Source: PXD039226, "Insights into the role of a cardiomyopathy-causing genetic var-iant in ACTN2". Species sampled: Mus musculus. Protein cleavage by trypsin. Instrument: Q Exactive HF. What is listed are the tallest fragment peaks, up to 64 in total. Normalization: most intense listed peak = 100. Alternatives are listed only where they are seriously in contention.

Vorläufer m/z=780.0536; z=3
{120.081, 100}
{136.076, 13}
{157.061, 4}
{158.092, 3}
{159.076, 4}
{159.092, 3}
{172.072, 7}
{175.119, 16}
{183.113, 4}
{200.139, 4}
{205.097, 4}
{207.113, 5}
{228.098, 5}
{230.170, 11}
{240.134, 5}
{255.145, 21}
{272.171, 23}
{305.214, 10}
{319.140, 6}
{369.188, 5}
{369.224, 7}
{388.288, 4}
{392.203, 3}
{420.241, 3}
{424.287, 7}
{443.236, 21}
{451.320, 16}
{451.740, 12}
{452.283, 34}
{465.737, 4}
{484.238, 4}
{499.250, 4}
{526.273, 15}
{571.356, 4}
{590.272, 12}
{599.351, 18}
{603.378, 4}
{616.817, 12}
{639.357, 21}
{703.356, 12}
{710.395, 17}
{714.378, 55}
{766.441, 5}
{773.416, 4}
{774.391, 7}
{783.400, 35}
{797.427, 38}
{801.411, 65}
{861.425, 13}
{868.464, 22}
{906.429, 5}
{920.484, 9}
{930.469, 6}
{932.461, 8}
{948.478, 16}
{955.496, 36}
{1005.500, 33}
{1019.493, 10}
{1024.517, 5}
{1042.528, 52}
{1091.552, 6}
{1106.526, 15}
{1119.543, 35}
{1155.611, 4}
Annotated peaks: Imm-F 120.081, b4 801.411, b3 714.378, y11-64 1042.528, y8-64 797.427, y10-64 955.496, b4-18 783.400, b7 1119.543, b1 452.283, b6 1005.500, y2 272.171, y9-64 868.464, y4 443.236, y2-17 255.145, y6-64 639.357, b2 599.351, y7-64 710.395, y1 175.119, b5 948.478, y5-64 526.273, y11 1106.526, y8 861.425, y5 590.272, y6 703.356, tag ion 305.214, y10 1019.493, a5 920.484, y9 932.461, a1 424.287, y7 774.391, int(GN) 172.072, int(FGN) 319.140, a7 1091.552, b5-18 930.469, y3-17 369.188, a4 773.416, y12-64 1155.611, a2 571.356, int(FG) 205.097, int(SA) 159.076, y1-17 158.092
Top candidate: [TMTpro]-FFDSFGNLSSASAIM[Oxidation]GNPR
Match confidence: confident, 99%
Error: +0.2 ppm | Bonds covered: 17 of 18 | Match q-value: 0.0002 | Protein: Hemoglobin subunit epsilon-Y2 (Hbb-y, P02104) | Protein's organism: Mus musculus | Order not fixed by the main ion series: G16-N17